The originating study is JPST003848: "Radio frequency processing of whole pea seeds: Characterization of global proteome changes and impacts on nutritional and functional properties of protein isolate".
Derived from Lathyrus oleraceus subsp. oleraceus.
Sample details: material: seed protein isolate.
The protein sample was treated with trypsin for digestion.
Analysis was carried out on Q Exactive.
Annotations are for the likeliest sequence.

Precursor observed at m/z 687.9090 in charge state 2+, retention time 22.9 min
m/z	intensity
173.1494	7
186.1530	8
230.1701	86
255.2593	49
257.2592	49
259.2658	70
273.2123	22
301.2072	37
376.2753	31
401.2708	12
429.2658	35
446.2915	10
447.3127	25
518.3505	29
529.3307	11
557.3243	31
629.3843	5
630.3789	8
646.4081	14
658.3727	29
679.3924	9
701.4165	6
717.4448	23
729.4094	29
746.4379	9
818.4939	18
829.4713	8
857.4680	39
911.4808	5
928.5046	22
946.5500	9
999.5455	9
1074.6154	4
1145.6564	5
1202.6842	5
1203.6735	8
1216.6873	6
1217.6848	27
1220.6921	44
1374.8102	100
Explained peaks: 230.1701: cleaved tag, 273.2123: a(1), 301.2072: b(1), 376.2753: y(1), 401.2708: a(2), 429.2658: b(2), 447.3127: y(2), 518.3505: y(3), 529.3307: a(3), 557.3243: b(3), 629.3843: y(4)-NH3, 630.3789: a(4), 646.4081: y(4), 658.3727: b(4), 679.3924: precursor-NH3++, 701.4165: a(5), 717.4448: y(5), 729.4094: b(5), 818.4939: y(6), 829.4713: a(6), 857.4680: b(6), 911.4808: b(7)-NH3, 928.5046: b(7), 946.5500: y(7), 999.5455: b(8), 1074.6154: y(8), 1374.8102: precursor
Plausible peptides:
1. [TMT6plex]-AQQTAQAAK[TMT6plex]: near certain
Mods: a TMT 6/10/11-plex tag on the N-terminus and a TMT 6/10/11-plex tag on K9 | Molecular formula: C53[13C]8H105N15[15N]2O18 | Calculated monoisotopic mass: 1373.8033 Da | Precursor error: +0.1 ppm | Matched intensity: 69% | Bond coverage: 8 of 8 | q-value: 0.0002 | Neutral mass: 1373.803 Da | Order not fixed by the main ion series: none